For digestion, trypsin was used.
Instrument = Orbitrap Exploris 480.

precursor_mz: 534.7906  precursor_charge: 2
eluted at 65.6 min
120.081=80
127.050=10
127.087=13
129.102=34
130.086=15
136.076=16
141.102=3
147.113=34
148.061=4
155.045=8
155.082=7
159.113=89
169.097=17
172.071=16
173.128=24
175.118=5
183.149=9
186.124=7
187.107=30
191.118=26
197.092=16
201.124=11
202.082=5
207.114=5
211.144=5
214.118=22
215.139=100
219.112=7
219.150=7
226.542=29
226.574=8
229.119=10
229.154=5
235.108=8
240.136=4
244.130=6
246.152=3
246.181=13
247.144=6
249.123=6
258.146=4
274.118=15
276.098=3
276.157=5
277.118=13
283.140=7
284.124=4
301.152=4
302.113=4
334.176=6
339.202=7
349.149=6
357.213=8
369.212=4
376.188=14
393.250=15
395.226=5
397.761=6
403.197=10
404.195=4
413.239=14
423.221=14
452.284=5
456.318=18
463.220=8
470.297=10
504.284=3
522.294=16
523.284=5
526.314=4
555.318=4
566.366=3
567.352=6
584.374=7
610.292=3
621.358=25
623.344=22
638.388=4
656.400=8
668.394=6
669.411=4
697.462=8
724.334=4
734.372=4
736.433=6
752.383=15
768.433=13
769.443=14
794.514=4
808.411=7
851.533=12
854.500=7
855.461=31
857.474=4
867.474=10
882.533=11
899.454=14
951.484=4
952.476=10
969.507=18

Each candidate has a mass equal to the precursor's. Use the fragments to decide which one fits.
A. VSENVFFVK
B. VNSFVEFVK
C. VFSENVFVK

The answer is VNSFVEFVK, option B.

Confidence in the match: 0.99
Annotation:
147.113	y1
246.181	y2
393.250	y3
522.294	y4
621.358	y5
768.433	y6
855.461	y7
969.507	y8
214.118	b2
301.152	b3
129.102	y1-H2O
130.086	y1-NH3
229.154	y2-NH3
504.284	y4-H2O
951.484	y8-H2O
952.476	y8-NH3
197.092	b2-NH3
283.140	b3-H2O
284.124	b3-NH3
186.124	a2
334.176	internal SFV
349.149	internal NSF
376.188	internal FVE
463.220	internal SFVE
120.081	F immonium
Likely interfering peptide: AFGPIQPLVK/2 at m/z 535.32, with b2 219.112, y4 456.318, y5 584.374, y6 697.462, y7 794.514, y8 851.533